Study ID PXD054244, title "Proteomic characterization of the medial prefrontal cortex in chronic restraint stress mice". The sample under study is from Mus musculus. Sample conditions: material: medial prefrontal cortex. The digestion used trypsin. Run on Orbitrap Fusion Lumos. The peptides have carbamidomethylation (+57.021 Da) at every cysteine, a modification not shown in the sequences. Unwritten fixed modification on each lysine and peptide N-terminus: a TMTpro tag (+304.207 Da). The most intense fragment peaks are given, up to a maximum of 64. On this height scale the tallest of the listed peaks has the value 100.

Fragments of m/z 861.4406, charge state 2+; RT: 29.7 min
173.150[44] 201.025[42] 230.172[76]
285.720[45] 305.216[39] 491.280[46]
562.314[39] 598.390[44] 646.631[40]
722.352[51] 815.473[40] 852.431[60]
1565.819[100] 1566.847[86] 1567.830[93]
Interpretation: GEACSAEDFK
How sure: 90%
Formula: C61[13C]14H118N14[15N]4O25S
Theoretical neutral mass: 1720.8587 Da
Share of listed intensity explained: 33%
From protein: Acid-sensing ion channel 1 (Asic1, Q6NXK8)
Protein's organism: Mus musculus
Stretches of unproven order: G1-E2, S5-D8, F9-K10
What each peak is:
305.216 cleaved tag
491.280 b2+
562.314 b3+
598.390 y2+
722.352 b4+
852.431 parent-H2O++